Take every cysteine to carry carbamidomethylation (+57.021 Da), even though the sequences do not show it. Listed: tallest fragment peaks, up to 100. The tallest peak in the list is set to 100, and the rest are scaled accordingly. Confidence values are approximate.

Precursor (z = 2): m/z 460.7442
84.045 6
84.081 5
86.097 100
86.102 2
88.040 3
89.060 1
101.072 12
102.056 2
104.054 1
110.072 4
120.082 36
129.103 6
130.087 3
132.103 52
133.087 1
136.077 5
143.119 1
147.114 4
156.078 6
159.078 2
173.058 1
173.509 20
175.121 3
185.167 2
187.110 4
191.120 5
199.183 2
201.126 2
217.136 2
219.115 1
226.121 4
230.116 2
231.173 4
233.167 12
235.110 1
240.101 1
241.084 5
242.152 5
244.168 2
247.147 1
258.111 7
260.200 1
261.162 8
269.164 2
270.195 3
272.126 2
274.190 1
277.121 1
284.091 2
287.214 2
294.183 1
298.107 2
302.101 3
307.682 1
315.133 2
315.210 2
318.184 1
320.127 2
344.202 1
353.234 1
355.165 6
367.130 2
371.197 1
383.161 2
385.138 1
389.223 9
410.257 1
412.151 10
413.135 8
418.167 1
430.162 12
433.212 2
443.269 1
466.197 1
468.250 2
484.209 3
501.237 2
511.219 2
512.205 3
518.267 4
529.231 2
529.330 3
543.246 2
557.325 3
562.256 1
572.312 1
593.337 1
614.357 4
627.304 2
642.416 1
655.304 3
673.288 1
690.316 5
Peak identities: 132.10: y(1), 231.17: y(2), 261.16: b(2), 389.22: b(3), 518.27: b(4), 690.32: b(6), 501.24: b(4)-NH3, 673.29: b(6)-NH3, 233.17: a(2), 173.06: GD internal, 230.12: QE-CO internal, 240.10: QE-H2O internal, 242.15: LQ internal, 258.11: QE internal, 272.13: GDV internal, 284.09: EGD-H2O internal, 302.10: EGD internal, 315.13: QEG internal, 371.20: LQE internal, 430.16: QEGD internal, 84.05: E-H2O immonium, 86.10: L/I immonium, 88.04: D immonium, 101.07: Q immonium, 102.06: E immonium, 120.08: F immonium
Ranked matches: {"FLQEGDVI": "90%"}
Mods: none
Mass error: +9.5 ppm
Bonds covered: 5 of 7
Precursor neutral mass: 919.474 Da
Specificity: one end was not made by the enzyme
Order not fixed by the main ion series: F1-L2, G5-D6

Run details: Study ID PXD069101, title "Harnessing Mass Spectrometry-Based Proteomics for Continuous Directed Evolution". In terms of species, the sample is from Saccharomyces cerevisiae. The sample: method: nano C18 LC, Orbitrap Fusion DDA, label-free. The proteins had been digested by trypsin. The fragments were produced by HCD.